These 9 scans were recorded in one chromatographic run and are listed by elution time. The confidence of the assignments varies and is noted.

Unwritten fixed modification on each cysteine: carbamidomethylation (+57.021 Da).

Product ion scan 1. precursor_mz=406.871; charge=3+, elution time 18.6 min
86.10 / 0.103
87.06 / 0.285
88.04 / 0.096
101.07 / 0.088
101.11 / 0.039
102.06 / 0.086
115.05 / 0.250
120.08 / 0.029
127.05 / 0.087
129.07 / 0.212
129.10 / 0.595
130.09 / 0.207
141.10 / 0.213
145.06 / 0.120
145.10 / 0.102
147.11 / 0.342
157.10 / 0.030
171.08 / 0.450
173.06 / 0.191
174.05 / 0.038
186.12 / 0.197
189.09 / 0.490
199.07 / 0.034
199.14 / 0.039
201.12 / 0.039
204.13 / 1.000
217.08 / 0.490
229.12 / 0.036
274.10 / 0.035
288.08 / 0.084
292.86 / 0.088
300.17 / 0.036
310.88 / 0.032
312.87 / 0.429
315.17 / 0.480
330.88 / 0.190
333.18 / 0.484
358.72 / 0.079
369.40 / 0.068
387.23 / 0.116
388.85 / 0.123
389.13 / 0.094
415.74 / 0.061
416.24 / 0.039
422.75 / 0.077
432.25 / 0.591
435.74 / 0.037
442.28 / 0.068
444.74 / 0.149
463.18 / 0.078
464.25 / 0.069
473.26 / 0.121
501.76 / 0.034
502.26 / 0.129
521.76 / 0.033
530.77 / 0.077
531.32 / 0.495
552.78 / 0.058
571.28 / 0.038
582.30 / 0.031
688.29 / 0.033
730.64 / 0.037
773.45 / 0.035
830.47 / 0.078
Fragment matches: 147.11 = y1 +K; 204.13 = y2 +G; 333.18 = y3 +E; 432.25 = y4 +V; 531.32 = y5 +V; 773.45 = y6 +K[GG]; 387.23 = y6 2+; 830.47 = y7 +G; 415.74 = y7 2+; 473.26 = y8 2+ +D; 501.76 = y9 2+ +G; 217.08 = b2 +TD; 274.10 = b3 +G; 389.13 = b4 +D; 688.29 = b6 +GK[GG]; 129.10 = y1-H2O; 130.09 = y1-NH3; 186.12 = y2-H2O; 315.17 = y3-H2O; 464.25 = y8-H2O 2+; 199.07 = b2-H2O; 189.09 = a2; 145.06 = int. DG-CO; 173.06 = int. DG; 199.14 = int. VV; 201.12 = int. VE-CO; 229.12 = int. VE; 288.08 = int. DGD; 300.17 = int. GK[GG]; 88.04 = D immonium; 101.11 = K immonium; 102.06 = E immonium
Putative peptide: TDGDGK[GG]VVEGK
Chance of being right: 0.99
Explained intensity: 65%

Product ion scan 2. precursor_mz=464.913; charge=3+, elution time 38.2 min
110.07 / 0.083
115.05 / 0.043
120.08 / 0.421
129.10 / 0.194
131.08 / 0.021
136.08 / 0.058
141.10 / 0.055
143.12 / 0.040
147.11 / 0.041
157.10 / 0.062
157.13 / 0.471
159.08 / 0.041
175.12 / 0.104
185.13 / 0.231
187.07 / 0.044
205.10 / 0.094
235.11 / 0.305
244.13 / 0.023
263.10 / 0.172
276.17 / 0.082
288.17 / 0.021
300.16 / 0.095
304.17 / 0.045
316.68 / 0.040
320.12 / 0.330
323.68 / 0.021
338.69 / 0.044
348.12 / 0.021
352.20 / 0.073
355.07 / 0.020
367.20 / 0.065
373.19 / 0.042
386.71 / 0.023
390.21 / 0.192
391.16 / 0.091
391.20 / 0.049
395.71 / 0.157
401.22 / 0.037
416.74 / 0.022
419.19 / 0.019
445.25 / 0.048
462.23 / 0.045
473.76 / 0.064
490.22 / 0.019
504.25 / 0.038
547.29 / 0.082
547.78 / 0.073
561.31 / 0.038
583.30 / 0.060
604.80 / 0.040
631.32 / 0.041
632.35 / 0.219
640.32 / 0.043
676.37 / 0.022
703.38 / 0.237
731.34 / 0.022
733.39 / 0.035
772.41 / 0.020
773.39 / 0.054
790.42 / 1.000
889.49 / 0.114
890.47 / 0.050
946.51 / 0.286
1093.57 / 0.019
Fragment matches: 175.12 = y1 +R; 276.17 = y2 +T; 390.21 = y3 +N; 632.35 = y4 +K[GG]; 316.68 = y4 2+; 703.38 = y5 +A; 352.20 = y5 2+; 790.42 = y6 +S; 395.71 = y6 2+; 889.49 = y7 +V; 445.25 = y7 2+; 946.51 = y8 +G; 473.76 = y8 2+; 1093.57 = y9 +F; 547.29 = y9 2+; 604.80 = y10 2+ +D; 640.32 = y11 2+ +A; 185.13 = b2 +LA; 300.16 = b3 +D; 504.25 = b5 +FG; 373.19 = y3-NH3; 772.41 = y6-H2O; 773.39 = y6-NH3; 386.71 = y6-H2O 2+; 631.32 = y11-H2O 2+; 157.13 = a2; 129.10 = int. GV-CO; 131.08 = int. SA-CO; 157.10 = int. GV; 159.08 = int. SA; 187.07 = int. AD; 205.10 = int. FG; 235.11 = int. DF-CO; 244.13 = int. GVS; 263.10 = int. DF; 304.17 = int. FGV; 320.12 = int. DFG; 419.19 = int. DFGV; 120.08 = F immonium
Putative peptide: LADFGVSAK[GG]NTR
Chance of being right: 0.99
Explained intensity: 84%

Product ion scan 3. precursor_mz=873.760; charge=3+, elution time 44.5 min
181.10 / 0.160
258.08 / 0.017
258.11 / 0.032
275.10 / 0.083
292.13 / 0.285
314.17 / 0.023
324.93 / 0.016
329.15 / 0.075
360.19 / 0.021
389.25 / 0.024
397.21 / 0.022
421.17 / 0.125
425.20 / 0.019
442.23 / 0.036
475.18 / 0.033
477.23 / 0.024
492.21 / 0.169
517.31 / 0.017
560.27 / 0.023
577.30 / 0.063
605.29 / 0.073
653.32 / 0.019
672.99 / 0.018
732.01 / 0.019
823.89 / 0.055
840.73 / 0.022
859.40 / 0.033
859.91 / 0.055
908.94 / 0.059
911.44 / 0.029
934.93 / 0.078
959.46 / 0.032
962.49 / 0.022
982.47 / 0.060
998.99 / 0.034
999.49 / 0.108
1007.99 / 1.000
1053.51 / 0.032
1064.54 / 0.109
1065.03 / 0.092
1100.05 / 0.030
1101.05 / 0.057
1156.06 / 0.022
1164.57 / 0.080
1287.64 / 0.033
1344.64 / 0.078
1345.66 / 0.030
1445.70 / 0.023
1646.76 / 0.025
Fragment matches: 389.25 = y2 +K[GG]K; 517.31 = y4 +GA; 911.44 = y7 +SCF; 982.47 = y8 +A; 1053.51 = y9 +A; 1287.64 = y11 +PH; 1344.64 = y12 +G; 1445.70 = y13 +T; 1646.76 = y15 +NS; 823.89 = y15 2+; 859.40 = y16 2+ +A; 908.94 = y17 2+ +V; 959.46 = y18 2+ +T; 1007.99 = y19 2+ +P; 1064.54 = y20 2+ +L; 1100.05 = y21 2+ +A; 1164.57 = y22 2+ +E; 292.13 = b2 +YQ; 421.17 = b3 +E; 492.21 = b4 +A; 605.29 = b5 +L; 998.99 = y19-H2O 2+; 999.49 = y19-NH3 2+; 1156.06 = y22-NH3 2+; 275.10 = b2-NH3; 475.18 = b4-NH3; 577.30 = a5; 258.11 = int. QE; 314.17 = int. EAL; 329.15 = int. QEA; 442.23 = int. QEAL; 859.91 = y16 2+ isotope
Putative peptide: YQEALPTVANSTGPHAASCFGAK[GG]K
Chance of being right: 0.99
Explained intensity: 82%

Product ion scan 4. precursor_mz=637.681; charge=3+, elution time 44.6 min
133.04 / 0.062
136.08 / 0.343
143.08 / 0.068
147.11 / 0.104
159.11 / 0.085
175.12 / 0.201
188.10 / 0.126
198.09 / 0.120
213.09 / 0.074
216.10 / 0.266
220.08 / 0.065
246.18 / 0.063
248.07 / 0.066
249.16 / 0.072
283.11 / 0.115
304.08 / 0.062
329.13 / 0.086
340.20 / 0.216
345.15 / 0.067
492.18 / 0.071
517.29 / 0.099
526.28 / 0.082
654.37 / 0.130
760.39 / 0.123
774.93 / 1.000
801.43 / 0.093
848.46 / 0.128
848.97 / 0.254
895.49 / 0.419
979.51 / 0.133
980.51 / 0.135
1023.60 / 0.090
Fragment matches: 147.11 = y1 +K; 246.18 = y2 +V; 895.49 = y9; 1023.60 = y10 +K; 774.93 = y13 2+ +PK[GG]W; 848.46 = y14 2+ +F; 216.10 = b2 +NT; 198.09 = b2-H2O; 345.15 = b3-H2O; 188.10 = a2; 340.20 = int. PK[GG]; 526.28 = int. PK[GG]W; 654.37 = int. PK[GG]WK; 848.97 = y14 2+ isotope
Putative peptide: NTFPK[GG]WKPGSLASHVK
Chance of being right: 0.85
Explained intensity: 61%

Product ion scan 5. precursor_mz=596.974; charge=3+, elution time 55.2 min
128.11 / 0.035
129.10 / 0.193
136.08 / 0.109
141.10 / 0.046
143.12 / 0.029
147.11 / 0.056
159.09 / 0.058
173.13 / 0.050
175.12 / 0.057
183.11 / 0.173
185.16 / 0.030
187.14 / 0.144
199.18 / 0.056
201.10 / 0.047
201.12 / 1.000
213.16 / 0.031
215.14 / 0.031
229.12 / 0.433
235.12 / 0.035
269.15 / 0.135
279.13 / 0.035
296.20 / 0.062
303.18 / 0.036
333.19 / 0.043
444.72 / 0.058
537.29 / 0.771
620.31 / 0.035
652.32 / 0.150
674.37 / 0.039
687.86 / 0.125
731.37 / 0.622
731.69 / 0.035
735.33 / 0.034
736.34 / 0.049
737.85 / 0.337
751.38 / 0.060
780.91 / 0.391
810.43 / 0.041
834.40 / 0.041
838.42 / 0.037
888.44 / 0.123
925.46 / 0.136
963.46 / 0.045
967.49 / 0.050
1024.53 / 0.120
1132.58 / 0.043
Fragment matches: 175.12 = y1 +R; 303.18 = y2 +Q; 537.29 = y4 +PH; 269.15 = y4 2+; 652.32 = y5 +D; 751.38 = y6 +V; 888.44 = y7 +H; 444.72 = y7 2+; 1132.58 = y9 +ML; 687.86 = y10 2+ +K[GG]; 731.37 = y11 2+ +S; 780.91 = y12 2+ +V; 229.12 = b2 +DL; 201.12 = a2; 185.16 = int. LV-CO; 213.16 = int. LV; 235.12 = int. PH
Putative peptide: DLVSK[GG]MLHVDPHQR
Chance of being right: 0.99
Explained intensity: 65%

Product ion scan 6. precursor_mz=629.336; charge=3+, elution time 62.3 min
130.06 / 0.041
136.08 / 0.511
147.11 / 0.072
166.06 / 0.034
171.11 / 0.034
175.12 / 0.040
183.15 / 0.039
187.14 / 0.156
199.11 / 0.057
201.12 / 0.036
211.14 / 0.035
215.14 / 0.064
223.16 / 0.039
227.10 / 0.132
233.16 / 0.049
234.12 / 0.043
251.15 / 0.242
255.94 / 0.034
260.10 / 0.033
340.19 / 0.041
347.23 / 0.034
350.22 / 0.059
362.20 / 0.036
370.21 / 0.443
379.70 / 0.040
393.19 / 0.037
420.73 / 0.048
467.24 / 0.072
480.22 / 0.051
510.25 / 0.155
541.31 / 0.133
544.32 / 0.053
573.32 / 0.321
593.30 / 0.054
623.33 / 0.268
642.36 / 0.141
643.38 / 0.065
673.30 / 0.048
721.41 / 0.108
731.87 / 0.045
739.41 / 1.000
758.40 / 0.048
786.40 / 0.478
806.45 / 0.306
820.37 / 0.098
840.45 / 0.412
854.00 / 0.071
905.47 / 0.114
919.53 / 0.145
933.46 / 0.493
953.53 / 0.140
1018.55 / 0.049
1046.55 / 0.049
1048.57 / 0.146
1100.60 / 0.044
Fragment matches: 147.11 = y1 +K; 347.23 = y3 +SL; 541.31 = y5 +GH; 642.36 = y6 +T; 739.41 = y7 +P; 370.21 = y7 2+; 840.45 = y8 +T; 420.73 = y8 2+; 953.53 = y9 +I; 1100.60 = y10 +F; 251.15 = b2 +IH; 350.22 = b3 +V; 510.25 = b4 +C; 623.33 = b5 +L; 786.40 = b6 +Y; 933.46 = b7 +F; 467.24 = b7 2+; 1046.55 = b8 +I; 721.41 = y7-H2O; 223.16 = a2; 758.40 = a6; 905.47 = a7; 1018.55 = a8; 171.11 = int. TP-CO; 187.14 = int. IT-CO; 199.11 = int. TP; 201.12 = int. SL; 215.14 = int. IT; 260.10 = int. VC; 362.20 = int. FIT; 393.19 = int. PTGH; 480.22 = int. PTGHS; 593.30 = int. PTGHSL; 136.08 = Y immonium
Putative peptide: IHVCLYFITPTGHSLK
Chance of being right: 0.99
Explained intensity: 76%

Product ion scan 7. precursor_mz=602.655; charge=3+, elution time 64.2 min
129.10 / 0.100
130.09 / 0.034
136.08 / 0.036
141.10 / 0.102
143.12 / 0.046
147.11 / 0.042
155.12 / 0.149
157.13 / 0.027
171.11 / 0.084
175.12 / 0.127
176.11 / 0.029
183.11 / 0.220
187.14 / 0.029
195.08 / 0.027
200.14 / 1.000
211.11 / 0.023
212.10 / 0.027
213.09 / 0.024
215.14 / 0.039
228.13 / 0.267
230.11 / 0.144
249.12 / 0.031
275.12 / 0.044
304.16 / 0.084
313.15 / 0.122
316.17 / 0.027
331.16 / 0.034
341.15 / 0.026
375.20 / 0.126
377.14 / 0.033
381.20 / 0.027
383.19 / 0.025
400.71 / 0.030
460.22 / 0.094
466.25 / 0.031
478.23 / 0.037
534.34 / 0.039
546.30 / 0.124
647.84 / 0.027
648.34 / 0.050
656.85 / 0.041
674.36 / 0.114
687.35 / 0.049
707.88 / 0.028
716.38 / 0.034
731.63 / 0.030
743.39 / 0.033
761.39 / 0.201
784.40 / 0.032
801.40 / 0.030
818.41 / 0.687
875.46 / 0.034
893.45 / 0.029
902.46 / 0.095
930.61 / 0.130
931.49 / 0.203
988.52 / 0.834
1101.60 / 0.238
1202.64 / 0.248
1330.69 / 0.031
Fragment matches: 175.12 = y1 +R; 304.16 = y2 +E; 546.30 = y3 +K[GG]; 674.36 = y4 +Q; 761.39 = y5 +S; 381.20 = y5 2+; 818.41 = y6 +G; 931.49 = y7 +L; 466.25 = y7 2+; 988.52 = y8 +G; 1101.60 = y9 +L; 1202.64 = y10 +T; 1330.69 = y11 +Q; 716.38 = y12 2+ +T; 228.13 = b2 +NL; 375.20 = b3 +F; 875.46 = b8; 743.39 = y5-H2O; 400.71 = y6-H2O 2+; 656.85 = y11-H2O 2+; 211.11 = b2-NH3; 687.35 = b6-H2O; 801.40 = b7-NH3; 200.14 = a2; 143.12 = int. LG-CO; 171.11 = int. LG; 187.14 = int. TL-CO; 212.10 = int. TQ-H2O; 215.14 = int. TL; 230.11 = int. TQ; 249.12 = int. FT; 313.15 = int. TQT-H2O; 331.16 = int. TQT; 478.23 = int. FTQT
Putative peptide: NLFTQTLGLGSQK[GG]ER
Chance of being right: 0.99
Explained intensity: 78%

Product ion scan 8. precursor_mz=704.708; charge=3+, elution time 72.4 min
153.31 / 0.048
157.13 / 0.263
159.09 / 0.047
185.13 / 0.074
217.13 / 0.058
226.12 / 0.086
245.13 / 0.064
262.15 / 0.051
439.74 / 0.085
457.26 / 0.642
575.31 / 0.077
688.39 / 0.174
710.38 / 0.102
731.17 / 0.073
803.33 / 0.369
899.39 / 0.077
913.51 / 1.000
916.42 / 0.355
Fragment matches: 575.31 = y4; 688.39 = y5 +I; 913.51 = y7 +PQ; 457.26 = y7 2+; 185.13 = b2 +AL; 157.13 = a2; 217.13 = int. PF-CO; 226.12 = int. PQ; 245.13 = int. PF; 710.38 = int. PQIK[GG]E; 803.33 = int. PFWNEE; 159.09 = W immonium
Putative peptide: ALPFWNEEIVPQIK[GG]EGK
Chance of being right: 0.80
Runners-up: ALPFWNEEIVPQIKEGK[GG], 0.10

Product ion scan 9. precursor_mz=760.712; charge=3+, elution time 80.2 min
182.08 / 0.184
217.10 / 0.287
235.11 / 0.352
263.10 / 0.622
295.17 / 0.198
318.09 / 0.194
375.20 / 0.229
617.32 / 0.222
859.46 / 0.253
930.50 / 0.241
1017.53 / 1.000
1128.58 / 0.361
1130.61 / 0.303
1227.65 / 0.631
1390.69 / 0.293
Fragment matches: 375.20 = y3 +AER; 617.32 = y5 +EL; 859.46 = y6 +K[GG]; 930.50 = y7 +A; 1017.53 = y8 +S; 1130.61 = y9 +L; 1390.69 = y11 +ME; 263.10 = b2 +FD; 235.11 = a2; 318.09 = int. DSD
Putative peptide: FDSDLQLAMELSAK[GG]ELAER
Chance of being right: 0.90
Explained intensity: 69%

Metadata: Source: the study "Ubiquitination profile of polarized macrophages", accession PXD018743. The sample under study is from Mus musculus. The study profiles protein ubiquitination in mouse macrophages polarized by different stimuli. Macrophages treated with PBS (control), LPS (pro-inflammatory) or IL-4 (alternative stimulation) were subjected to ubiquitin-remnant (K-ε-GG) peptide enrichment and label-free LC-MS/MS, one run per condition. Recorded for this sample: material: macrophages; treatment: vehicle (PBS); extract: K-ε-GG ubiquitin remnant peptide enrichment. Digestion enzyme: trypsin. Instrument and fragmentation method: Q Exactive, HCD.